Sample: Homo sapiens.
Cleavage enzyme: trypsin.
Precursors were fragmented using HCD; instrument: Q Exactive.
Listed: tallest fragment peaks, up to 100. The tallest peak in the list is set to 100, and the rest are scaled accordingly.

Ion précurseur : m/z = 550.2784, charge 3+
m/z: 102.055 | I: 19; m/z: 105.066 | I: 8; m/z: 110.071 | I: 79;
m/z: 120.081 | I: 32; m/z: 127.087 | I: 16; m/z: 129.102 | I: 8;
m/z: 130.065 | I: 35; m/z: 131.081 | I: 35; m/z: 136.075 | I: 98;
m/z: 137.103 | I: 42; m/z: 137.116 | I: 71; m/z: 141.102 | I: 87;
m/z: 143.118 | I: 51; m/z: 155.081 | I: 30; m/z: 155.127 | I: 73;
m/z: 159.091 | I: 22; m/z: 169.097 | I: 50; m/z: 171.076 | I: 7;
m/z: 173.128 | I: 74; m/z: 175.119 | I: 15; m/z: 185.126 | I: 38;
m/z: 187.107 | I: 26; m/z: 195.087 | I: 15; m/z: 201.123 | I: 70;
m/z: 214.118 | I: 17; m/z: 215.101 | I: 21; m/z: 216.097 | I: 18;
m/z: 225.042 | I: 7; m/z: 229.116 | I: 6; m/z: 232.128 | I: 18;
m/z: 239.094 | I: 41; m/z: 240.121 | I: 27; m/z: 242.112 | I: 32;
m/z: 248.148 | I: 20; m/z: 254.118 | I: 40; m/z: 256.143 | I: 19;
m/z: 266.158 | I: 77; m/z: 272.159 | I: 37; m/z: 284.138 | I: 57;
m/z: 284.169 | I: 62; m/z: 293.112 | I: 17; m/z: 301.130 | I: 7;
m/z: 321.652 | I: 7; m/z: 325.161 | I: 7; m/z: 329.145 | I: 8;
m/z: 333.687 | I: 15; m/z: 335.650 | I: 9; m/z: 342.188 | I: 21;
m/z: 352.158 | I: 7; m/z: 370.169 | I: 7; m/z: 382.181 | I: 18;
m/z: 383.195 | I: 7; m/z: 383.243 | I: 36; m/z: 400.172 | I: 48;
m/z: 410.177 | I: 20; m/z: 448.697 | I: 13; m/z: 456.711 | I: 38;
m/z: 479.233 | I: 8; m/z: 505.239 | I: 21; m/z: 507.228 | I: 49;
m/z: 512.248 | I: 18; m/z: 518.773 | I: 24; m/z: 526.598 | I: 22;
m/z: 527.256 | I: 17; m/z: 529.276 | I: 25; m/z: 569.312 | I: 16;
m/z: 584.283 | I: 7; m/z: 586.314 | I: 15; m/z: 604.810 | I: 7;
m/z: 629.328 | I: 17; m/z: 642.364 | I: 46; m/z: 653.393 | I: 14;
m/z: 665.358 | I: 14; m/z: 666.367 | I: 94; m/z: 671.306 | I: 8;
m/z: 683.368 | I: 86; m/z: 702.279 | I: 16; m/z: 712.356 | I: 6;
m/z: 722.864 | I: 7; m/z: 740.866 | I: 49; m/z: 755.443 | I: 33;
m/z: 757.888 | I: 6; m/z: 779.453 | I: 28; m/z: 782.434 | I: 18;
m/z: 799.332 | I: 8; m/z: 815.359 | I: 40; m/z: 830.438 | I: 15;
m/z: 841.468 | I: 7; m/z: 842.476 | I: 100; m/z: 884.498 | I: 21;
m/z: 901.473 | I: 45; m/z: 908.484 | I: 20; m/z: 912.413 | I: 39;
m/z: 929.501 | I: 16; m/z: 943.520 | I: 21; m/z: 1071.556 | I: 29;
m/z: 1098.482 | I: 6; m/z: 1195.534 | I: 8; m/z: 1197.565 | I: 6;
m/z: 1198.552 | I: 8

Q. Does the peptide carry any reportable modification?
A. Yes, this peptide has a heavy SILAC label on K15.

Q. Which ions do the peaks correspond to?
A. 155.127 is y1 | 284.169 is y2 | 569.312 is y4 | 666.367 is y5 | 333.687 is y5²⁺ | 779.453 is y6 | 1071.556 is y8 | 604.810 is y9²⁺ | 712.356 is y12²⁺ | 740.866 is y13²⁺ | 526.598 is y14³⁺ | 169.097 is b2 | 137.116 is y1-H2O | 266.158 is y2-H2O | 141.102 is a2 | 216.097 is internal GSA | 242.112 is internal PGS | 370.169 is internal PGSAG | 507.228 is internal PGSAGH | 512.248 is internal PWVE | 102.055 is Imm-E | 110.071 is Imm-H | 136.075 is Imm-Y | 159.091 is Imm-W

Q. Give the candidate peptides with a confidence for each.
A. {"APGSAGHYELPWVEK(+8)": "99%"}